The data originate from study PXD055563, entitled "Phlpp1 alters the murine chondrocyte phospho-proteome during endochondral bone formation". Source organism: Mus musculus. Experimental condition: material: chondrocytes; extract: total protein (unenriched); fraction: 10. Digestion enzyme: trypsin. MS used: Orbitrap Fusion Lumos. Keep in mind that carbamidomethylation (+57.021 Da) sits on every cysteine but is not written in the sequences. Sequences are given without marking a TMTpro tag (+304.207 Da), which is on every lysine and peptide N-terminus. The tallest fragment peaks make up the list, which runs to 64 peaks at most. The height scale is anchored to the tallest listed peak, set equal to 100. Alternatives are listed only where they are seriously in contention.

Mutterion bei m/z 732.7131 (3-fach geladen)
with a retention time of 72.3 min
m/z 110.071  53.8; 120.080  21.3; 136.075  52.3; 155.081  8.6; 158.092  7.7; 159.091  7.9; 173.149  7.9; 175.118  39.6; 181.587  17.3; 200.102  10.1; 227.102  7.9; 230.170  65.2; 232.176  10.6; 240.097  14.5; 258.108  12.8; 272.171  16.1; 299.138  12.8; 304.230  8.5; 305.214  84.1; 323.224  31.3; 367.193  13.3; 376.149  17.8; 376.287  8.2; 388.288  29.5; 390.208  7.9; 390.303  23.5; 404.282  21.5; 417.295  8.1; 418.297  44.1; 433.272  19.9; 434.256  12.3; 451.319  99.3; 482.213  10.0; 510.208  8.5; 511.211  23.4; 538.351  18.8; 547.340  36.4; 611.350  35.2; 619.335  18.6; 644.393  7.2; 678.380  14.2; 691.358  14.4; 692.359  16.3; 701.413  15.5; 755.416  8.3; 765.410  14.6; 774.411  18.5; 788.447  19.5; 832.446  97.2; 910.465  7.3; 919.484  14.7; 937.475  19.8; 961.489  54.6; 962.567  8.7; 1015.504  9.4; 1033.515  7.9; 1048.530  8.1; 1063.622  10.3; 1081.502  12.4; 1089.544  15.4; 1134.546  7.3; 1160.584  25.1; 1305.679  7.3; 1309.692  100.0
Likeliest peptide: QADNVEQAVYYCK - firm
Formula: C84[13C]14H152N20[15N]4O30S; Intensity explained: 36%; Bond coverage: 10 of 12; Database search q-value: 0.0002; From protein: Activity-dependent neuroprotector homeobox protein (Adnp, Q9Z103); Protein positions: 156-168; Order taken from the database: A2-D3, N4-V5
Peak labels:
| m/z | ion |
|---|---|
| 136.08 | immonium Y |
| 305.21 | whole tag |
| 433.27 | b1 |
| 451.32 | y1 |
| 611.35 | y2 |
| 619.34 | b3 |
| 774.41 | y3 |
| 832.45 | b5 |
| 937.48 | y4 |
| 961.49 | b6 |
| 1089.54 | b7 |
| 1160.58 | b8 |
Probable co-eluting peptide: LEMSYSK/2 at m/z 733.41, with y2 538.35, b2 547.34, b3 678.38, y3 701.41, b4 765.41, y4 788.45, y5 919.48, b6 1015.50, y6 1048.53